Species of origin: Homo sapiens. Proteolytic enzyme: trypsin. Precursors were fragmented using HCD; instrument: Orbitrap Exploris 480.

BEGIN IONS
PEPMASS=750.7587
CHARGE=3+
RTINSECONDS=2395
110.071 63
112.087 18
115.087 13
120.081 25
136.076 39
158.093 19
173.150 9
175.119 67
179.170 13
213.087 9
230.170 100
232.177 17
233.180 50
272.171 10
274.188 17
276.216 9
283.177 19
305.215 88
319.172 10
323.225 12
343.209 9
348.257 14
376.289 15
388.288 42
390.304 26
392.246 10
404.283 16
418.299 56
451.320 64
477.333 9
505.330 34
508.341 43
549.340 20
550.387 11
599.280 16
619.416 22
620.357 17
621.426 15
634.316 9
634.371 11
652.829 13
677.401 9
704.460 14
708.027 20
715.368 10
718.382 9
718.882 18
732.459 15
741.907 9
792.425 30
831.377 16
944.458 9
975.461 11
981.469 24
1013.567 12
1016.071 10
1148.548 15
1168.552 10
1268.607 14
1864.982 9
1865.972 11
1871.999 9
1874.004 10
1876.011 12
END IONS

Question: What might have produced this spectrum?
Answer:
1) (+304.21)-LMQDK(+304.21)EEM(+15.99)IGK(+304.21)	very high, 99%

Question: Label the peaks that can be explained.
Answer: 305.215 = cleaved tag, 390.304 = a1, 418.299 = b1, 451.320 = y1, 508.341 = y2, 549.340 = b2, 621.426 = y3, 677.401 = b3, 704.460 = y4-CH4SO, 741.907 = b7^2, 792.425 = b4

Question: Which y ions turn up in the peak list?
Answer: y1, y2 and y3.

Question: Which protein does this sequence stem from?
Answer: PRKC apoptosis WT1 regulator protein (PAWR, Q96IZ0), residues 292 to 302.

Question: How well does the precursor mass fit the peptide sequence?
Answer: With a calculated m/z of 750.7600, the error comes to -1.7 ppm.

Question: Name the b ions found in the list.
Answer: b1, b2, b3, b4 and b7.